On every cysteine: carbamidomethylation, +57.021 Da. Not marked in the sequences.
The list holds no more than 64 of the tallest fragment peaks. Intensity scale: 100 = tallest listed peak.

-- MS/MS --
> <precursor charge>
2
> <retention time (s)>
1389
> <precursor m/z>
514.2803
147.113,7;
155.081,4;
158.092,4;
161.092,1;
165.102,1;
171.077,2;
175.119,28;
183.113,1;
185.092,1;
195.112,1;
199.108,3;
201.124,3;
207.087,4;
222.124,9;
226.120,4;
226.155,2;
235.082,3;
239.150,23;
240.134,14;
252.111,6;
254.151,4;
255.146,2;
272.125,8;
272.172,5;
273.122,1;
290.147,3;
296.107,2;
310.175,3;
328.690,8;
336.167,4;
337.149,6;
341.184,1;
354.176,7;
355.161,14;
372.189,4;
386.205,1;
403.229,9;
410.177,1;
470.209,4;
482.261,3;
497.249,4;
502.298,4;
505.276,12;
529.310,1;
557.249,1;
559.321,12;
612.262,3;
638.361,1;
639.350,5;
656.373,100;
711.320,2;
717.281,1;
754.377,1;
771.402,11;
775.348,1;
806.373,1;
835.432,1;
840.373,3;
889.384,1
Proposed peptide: QKDPGVLDR (0.99)
Modifications: none
Molecular formula: C43H74N14O15
Calculated mass: 1026.5458 Da
Precursor error: +0.2 ppm
Bond coverage: 7 of 8
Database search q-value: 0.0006
Species: Equus caballus
Termini: one end was not made by the enzyme
Order not shown by the fragments: Q1-K2
Ion assignments: y1 +R at 175.119 | y2 +D at 290.147 | y3 +L at 403.229 | y4 +V at 502.298 | y5 +G at 559.321 | y6 +P at 656.373 | y6++ at 328.690 | y7 +D at 771.402 | y7++ at 386.205 | b3 +QKD at 372.189 | y1-NH3 at 158.092 | y2-NH3 at 273.122 | y6-H2O at 638.361 | y6-NH3 at 639.350 | y7-NH3 at 754.377 | b2-H2O at 239.150 | b2-NH3 at 240.134 | b3-H2O at 354.176 | b3-NH3 at 355.161 | b4-H2O++ at 226.120 | b8-H2O at 835.432 | p-H2O++ at 505.276 | int PG at 155.081 | int PGV at 254.151 | int KDP at 341.184 | int PGVLD at 482.261

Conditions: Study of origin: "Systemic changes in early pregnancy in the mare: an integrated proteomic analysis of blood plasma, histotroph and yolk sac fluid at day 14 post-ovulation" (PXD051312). The sample was sourced from Equus caballus. Protease used: trypsin. Fragmentation was done with HCD.